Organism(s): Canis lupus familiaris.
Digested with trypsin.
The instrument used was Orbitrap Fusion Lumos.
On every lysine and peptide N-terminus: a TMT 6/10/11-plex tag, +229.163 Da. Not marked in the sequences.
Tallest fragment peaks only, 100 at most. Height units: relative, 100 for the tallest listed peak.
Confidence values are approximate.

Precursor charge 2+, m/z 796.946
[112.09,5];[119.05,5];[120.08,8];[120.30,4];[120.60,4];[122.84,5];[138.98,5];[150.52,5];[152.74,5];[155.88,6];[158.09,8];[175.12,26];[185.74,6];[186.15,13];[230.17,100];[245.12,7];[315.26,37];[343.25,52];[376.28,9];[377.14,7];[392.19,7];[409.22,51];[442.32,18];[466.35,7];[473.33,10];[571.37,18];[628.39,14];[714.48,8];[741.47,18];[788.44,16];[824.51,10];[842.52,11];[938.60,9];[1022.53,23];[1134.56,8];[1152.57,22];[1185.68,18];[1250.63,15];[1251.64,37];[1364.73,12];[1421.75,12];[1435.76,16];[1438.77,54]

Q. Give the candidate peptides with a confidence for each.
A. IVEGLTINDFSR, probability 99%

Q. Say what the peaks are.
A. {"175.12": "y1", "409.22": "y3", "1022.53": "y9", "1250.63": "y11", "343.25": "b1", "442.32": "b2", "571.37": "b3", "628.39": "b4", "741.47": "b5", "842.52": "b6", "158.09": "y1-NH3", "245.12": "y2-NH3", "392.19": "y3-NH3", "824.51": "b6-H2O", "315.26": "a1", "788.44": "parent-NH3 2+", "377.14": "int NDF", "112.09": "imm. R-NH3", "120.08": "imm. F", "230.17": "tag ion"}